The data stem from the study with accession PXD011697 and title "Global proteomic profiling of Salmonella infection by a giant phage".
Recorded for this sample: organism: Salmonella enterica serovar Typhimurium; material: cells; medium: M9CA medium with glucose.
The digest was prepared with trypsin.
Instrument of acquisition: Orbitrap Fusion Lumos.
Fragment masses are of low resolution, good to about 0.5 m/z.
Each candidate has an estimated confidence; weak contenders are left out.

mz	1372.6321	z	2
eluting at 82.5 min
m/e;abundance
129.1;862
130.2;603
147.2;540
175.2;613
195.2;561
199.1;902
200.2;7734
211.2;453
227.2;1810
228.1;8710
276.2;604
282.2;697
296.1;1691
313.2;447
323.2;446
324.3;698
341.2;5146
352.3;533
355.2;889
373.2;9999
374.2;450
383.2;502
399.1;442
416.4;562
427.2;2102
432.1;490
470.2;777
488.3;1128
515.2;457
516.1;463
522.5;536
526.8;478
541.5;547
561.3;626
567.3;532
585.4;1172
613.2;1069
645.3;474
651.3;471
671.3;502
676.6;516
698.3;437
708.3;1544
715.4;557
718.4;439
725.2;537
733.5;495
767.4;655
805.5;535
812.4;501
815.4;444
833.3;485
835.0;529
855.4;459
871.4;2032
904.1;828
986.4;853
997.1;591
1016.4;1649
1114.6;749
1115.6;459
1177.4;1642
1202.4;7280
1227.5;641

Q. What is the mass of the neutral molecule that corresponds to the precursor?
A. With 1.00728 as the proton mass, (m/z − 1.00728) × 2 = 2743.250 Da.

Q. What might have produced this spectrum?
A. {"NLIPPTMWGYNDDIKDYGYDPEK": "99%"}

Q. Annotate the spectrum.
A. 147.2 y1+; 276.2 y2+; 373.2 y3+; 488.3 y4+; 651.3 y5+; 708.3 y6+; 871.4 y7+; 986.4 y8+; 1114.6 y9+; 1227.5 y10+; 1202.4 y20++; 228.1 b2+; 341.2 b3+; 767.4 b7+; 129.1 y1-H2O+; 355.2 y3-H2O+; 470.2 y4-H2O+; 211.2 b2-NH3+; 323.2 b3-H2O+; 324.3 b3-NH3+; 200.2 a2+; 313.2 a3+; 374.2 y3+ M+1; 1115.6 y9+ M+1

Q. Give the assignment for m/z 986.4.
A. The peak at m/z 986.4 belongs to y8+, i.e. the last 8 residues (DYGYDPEK), charge 1+.

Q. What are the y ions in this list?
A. y1, y2, y3, y4, y5, y6, y7, y8, y9, y10 and y20.

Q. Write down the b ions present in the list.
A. b2, b3 and b7.

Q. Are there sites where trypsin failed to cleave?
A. Yes; the enzyme missed 1, after K15.